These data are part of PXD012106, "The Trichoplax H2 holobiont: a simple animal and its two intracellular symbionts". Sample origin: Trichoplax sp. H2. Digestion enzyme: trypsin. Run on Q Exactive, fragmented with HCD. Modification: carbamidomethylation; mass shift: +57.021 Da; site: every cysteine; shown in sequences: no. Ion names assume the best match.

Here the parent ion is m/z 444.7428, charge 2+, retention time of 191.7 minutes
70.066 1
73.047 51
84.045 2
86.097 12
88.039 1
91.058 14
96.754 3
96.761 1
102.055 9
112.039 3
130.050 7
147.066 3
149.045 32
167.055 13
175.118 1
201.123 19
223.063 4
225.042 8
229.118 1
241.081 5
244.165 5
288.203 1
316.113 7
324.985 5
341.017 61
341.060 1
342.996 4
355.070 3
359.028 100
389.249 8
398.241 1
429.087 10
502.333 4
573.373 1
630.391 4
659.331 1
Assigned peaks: y1 +R 175.118; y2 +I 288.203; y3 +T 389.249; y4 +I 502.333; y5 +A 573.373; y6 +G 630.391; b1 +[+42.0106]-S 130.050; b3 +EG 316.113; b2-18 241.081; a1 102.055; Imm-E-18 84.045; Imm-L/I 86.097
Peptide: [+42.0106]-SEGAITIR (prob. 90%)
Modified residues: acetylation on the N-terminus | Formula: C37H65N11O14 | Calculated monoisotopic mass: 887.4712 Da | Explained intensity: 15% | Bonds covered: 7 of 7 | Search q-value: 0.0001 | Protein match: 40S ribosomal protein S24 (TRIADDRAFT_63155, B3SDG9) | Location: 2-9 | Observed mass: 887.471 Da